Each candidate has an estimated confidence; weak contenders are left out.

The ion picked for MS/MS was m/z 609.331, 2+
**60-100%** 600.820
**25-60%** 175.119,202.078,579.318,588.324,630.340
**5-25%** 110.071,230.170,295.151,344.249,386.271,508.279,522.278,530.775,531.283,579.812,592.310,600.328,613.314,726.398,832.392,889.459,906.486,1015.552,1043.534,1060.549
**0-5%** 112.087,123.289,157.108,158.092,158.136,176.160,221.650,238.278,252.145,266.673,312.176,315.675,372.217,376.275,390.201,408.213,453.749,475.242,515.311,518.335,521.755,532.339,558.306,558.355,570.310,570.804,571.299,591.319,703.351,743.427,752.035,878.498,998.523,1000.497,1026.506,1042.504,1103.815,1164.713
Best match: [TMT6plex]-REDLYHR
Conf.: 99%
Chemical formula: C50[13C]4H85N16[15N]O15 | Cleavages seen: 6 of 6 | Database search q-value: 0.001 | Neutral mass: 1216.647 Da | Specificity: one end was not made by the enzyme
Peaks accounted for: 110.071: imm(H), 112.087: imm(R-NH3), 157.108: y1-H2O, 158.092: y1-NH3, 175.119: y1, 230.170: intact tag, 295.151: y2-NH3, 312.176: y2, 372.217: b4++, 386.271: b1, 453.749: b5++, 475.242: y3, 515.311: b2, 522.278: b6++, 570.310: y4-H2O, 571.299: y4-NH3, 588.324: y4, 600.328: parent-H2O++, 600.820: parent-NH3++, 613.314: b3-NH3, 630.340: b3, 703.351: y5, 726.398: b4-NH3, 743.427: b4, 832.392: y6, 889.459: b5-NH3, 906.486: b5, 1015.552: a6, 1026.506: b6-NH3, 1043.534: b6

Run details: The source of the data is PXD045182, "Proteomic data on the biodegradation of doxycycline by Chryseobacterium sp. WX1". The sample was taken from Chryseobacterium sp. P567. Recorded for this sample: strain: WX1; material: cells; time: 24 h; medium: doxycycline degradation medium. Digestion: trypsin. The instrument in this experiment was Orbitrap Exploris 480; ions were fragmented by HCD.